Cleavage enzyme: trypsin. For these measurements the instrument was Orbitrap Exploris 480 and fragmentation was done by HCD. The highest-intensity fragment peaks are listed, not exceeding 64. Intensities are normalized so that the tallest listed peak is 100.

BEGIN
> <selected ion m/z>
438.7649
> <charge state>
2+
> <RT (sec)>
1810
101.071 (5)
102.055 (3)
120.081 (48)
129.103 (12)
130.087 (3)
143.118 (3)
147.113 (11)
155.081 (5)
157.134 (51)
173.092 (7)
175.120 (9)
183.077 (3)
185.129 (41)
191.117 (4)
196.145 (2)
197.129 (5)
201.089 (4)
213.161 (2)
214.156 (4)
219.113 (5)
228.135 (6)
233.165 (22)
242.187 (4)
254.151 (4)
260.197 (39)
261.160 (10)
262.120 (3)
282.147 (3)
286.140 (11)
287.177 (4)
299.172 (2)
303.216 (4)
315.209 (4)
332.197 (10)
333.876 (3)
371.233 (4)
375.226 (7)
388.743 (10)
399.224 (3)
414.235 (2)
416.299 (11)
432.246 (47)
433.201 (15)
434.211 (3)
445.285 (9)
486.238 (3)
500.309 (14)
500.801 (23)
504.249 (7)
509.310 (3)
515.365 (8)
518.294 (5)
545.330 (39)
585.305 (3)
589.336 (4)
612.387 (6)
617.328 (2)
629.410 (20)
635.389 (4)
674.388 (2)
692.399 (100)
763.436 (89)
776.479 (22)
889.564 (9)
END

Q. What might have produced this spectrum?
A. {"IAFIGDLK": "99%"}

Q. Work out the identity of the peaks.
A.
120.08 Imm-F
129.10 y1-H2O
130.09 y1-NH3
147.11 y1
157.13 a2
185.13 b2
191.12 internal AF-CO
219.11 internal AF
233.17 internal FI-CO
242.19 y2-H2O
260.20 y2
261.16 internal FI
286.14 internal IGD
332.20 b3
375.23 y3
399.22 internal IGDL
414.24 y4-H2O
432.25 y4
445.29 b4
545.33 y5
589.34 a6
617.33 b6
674.39 y6-H2O
692.40 y6
763.44 y7
Further peaks fit a co-eluting peptide: EAVQLFNVLKR/3 at m/z 439.60, with y1 175.12, b2 201.09, y2 303.22, y3 416.30, y4 515.37, y5 629.41, y6 776.48, y7 889.56